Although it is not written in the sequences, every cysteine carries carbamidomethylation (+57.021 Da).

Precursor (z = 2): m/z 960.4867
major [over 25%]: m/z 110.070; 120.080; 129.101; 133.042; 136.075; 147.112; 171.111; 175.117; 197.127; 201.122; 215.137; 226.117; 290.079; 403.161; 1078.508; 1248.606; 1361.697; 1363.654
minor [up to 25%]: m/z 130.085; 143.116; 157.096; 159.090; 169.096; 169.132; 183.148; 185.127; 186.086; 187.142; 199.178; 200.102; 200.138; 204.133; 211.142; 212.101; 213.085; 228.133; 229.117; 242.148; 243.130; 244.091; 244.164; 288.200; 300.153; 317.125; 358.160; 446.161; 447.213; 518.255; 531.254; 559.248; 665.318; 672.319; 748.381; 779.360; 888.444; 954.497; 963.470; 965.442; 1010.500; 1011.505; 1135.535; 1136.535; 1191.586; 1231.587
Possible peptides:
* GVCELLGLDALNFANEGK: probable
Modifications: only the fixed ones
Molecular formula: C83H134N22O28S
Calculated mass: 1918.9459 Da
Bonds covered: 14 of 17
Observed mass: 1918.959 Da
Order taken from the database: G1-V2, A10-L11, N15-E16
Peak labels:
129.10 → a2+
120.08 → F immonium
1248.61 → y12+
147.11 → y1+
133.04 → C(cam) immonium
403.16 → internal CEL
1078.51 → y10+
1361.70 → y13+
446.16 → b4+
963.47 → y9+
779.36 → y7+
518.26 → y5+
1191.59 → y11+
1231.59 → y12-NH3+
130.09 → y1-NH3+
317.13 → b3+
204.13 → y2+
447.21 → y4+
665.32 → y6+
300.15 → internal LDA
157.10 → b2+
559.25 → b5+
1010.50 → b10-H2O+
531.25 → a5+

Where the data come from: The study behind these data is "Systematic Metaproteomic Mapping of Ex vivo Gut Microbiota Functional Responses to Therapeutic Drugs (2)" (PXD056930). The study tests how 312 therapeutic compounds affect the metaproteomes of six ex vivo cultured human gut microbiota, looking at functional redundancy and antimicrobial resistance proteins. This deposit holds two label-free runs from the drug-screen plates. The proteins were cleaved with trypsin. How were the spectra acquired? On Orbitrap Exploris 480, using HCD.